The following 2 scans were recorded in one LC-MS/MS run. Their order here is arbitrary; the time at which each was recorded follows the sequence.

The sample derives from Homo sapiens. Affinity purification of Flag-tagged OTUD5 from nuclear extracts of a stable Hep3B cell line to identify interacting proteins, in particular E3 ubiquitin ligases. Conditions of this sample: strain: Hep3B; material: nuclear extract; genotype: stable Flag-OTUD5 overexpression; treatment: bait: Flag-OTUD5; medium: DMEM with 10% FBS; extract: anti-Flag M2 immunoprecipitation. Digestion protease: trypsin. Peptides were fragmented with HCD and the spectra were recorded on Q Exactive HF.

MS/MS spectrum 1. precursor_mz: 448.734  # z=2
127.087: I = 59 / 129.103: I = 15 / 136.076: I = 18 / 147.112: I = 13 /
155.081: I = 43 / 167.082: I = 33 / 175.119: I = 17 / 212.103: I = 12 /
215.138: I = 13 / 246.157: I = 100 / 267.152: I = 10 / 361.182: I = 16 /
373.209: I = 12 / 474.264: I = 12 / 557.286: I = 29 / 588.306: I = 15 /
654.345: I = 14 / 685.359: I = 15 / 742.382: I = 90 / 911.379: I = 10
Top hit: GPGPNLDAR
Confidence in the match: 99%
What each peak is: y1 = 175.119, y2 = 246.157, y3 = 361.182, y4 = 474.264, y5 = 588.306, y6 = 685.359, y7 = 742.382, b2 = 155.081, b3 = 212.103, a2 = 127.087
tR = 17.9 min

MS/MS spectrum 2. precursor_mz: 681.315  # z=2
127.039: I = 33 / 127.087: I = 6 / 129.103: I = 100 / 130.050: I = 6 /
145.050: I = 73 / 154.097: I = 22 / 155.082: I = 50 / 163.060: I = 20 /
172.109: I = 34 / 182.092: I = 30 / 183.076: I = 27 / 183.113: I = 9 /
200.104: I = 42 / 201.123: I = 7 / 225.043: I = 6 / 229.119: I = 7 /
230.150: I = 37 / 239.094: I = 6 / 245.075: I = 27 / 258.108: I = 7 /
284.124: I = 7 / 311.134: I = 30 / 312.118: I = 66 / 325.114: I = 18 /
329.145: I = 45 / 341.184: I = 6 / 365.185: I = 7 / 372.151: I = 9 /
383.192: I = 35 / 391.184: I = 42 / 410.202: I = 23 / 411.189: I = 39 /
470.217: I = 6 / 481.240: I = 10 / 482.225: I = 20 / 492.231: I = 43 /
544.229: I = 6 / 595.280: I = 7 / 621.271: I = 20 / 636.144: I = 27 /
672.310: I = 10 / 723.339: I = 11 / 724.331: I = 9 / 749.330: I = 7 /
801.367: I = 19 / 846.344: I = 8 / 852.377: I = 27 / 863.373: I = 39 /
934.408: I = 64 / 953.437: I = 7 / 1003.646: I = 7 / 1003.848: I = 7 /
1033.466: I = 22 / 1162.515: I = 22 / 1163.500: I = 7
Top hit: QAEVANQETKED
Confidence in the match: 99%
What each peak is: y3 = 391.184, y4 = 492.231, y5 = 621.271, y6 = 749.330, y7 = 863.373, y8 = 934.408, y9 = 1033.466, y10 = 1162.515, b2 = 200.104, b3 = 329.145, y2-H2O = 245.075, y7-NH3 = 846.344, b2-H2O = 182.092, b2-NH3 = 183.076, b3-H2O = 311.134, b3-NH3 = 312.118, b4-H2O = 410.202, b4-NH3 = 411.189, b5-H2O = 481.240, b5-NH3 = 482.225, b6-H2O = 595.280, b7-H2O = 723.339, b7-NH3 = 724.331, b8-H2O = 852.377, b9-H2O = 953.437, a2 = 172.109, parent-H2O²⁺ = 672.310, EV-CO internal = 201.123, EV internal = 229.119, TK internal = 230.150, QE internal = 258.108, NQE internal = 372.151
tR = 10.5 min